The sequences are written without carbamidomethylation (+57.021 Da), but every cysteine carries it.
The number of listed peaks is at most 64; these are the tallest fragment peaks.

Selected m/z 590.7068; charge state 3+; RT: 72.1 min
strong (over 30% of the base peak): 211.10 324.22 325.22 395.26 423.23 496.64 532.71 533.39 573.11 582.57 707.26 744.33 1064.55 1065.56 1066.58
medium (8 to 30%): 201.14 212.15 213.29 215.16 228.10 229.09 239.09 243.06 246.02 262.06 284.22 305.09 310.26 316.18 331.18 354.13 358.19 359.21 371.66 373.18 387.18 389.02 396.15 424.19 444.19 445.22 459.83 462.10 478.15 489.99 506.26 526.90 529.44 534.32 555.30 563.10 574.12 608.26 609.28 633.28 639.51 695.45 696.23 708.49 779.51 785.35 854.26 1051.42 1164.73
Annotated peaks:
ion	m/z
b3	284.22
y13^3	496.64
y14^3	529.44
y9^2 or b10^2	532.71
b11-18^2	573.11
y10^2	582.57
y5	608.26
y5+i	609.28
y12^2	695.45
y6	707.26
y13^2	744.33
y7	854.26
y9	1064.55
Rank 1: AIVPLLVPLFVSAFKR
Assignment confidence: strong, 90%
Intensity explained: 34%
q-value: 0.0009
Source protein: Energy-coupling factor transporter transmembrane protein EcfT (ecfT, P70972)
Location: 200-215
Organism: Bacillus subtilis
Observed mass: 1769.099 Da

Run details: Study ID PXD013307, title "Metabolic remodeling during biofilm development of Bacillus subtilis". The sample analysed here came from Bacillus subtilis subsp. subtilis NCIB 3610 = ATCC 6051 = DSM 10. Sample conditions: strain: NCIB 3610; material: pellicle biofilm cells; time: 28 h. Protein digestion was performed with trypsin. Ions fragmented via HCD. Fragment masses are of low resolution, good to about 0.5 m/z.